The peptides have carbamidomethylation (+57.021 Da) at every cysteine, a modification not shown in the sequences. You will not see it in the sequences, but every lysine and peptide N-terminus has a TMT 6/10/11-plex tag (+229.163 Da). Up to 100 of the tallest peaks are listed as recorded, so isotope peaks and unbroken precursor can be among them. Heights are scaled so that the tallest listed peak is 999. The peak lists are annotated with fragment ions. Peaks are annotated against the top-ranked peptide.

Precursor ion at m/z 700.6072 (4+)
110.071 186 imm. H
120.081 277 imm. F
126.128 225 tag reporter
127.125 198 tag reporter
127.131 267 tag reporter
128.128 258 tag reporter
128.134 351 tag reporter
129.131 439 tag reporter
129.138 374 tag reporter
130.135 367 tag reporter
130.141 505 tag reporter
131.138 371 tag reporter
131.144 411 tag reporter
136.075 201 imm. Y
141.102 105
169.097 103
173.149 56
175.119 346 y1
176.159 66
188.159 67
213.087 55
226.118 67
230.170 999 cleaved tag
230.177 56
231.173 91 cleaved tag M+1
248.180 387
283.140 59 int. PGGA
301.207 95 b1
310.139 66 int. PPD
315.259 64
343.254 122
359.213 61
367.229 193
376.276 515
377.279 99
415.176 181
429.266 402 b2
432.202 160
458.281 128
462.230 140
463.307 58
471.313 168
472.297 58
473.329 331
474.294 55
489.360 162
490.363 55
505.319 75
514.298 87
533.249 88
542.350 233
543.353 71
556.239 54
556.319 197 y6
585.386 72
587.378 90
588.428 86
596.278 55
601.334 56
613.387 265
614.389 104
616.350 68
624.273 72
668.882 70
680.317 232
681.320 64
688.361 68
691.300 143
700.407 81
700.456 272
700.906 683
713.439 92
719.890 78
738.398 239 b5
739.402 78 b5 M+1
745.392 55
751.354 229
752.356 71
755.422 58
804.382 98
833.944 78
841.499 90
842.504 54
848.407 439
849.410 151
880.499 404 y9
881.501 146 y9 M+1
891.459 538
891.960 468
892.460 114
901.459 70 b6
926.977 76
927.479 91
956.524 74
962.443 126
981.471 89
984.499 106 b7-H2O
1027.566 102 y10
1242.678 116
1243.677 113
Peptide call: AQPPDYTFPSSSGAHFPQVPGGAVR [fairly high]
PTMs: only the fixed ones
Molecular formula: C124[13C]4H188N33[15N]O37
Theoretical neutral mass: 2798.3979 Da
Precursor error: +0.6 ppm
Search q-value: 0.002
Protein match: Phosphatidylinositol 4-kinase type 2 (PI4K2A, A0A4X1U7Y0)
Residues: 13-37
Taxon: Sus scrofa
Neutral mass: 2798.400 Da
Order not fixed by the main ion series: P3-D5, T7-H15, P17-V19, P20-V24

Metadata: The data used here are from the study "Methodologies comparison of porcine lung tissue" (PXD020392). The sample material stems from Sus scrofa domesticus. The study compares lung proteomes of control pigs and pigs that breathed hydrogen sulfide, using this as a test case for MS2, SPS-MS3 and real-time-search MS3 acquisition of TMT-labelled peptides. All conditions are pooled in one TMT 11-plex, so each run holds a mix of control and H2S samples and differs only in acquisition method. Sample conditions: material: lung tissue; tmt mix: control and hydrogen sulfide inhalation lung samples; fraction: fraction 4. The protein sample was treated with trypsin for digestion. MS2 spectra: HCD, acquired on Orbitrap Fusion Lumos.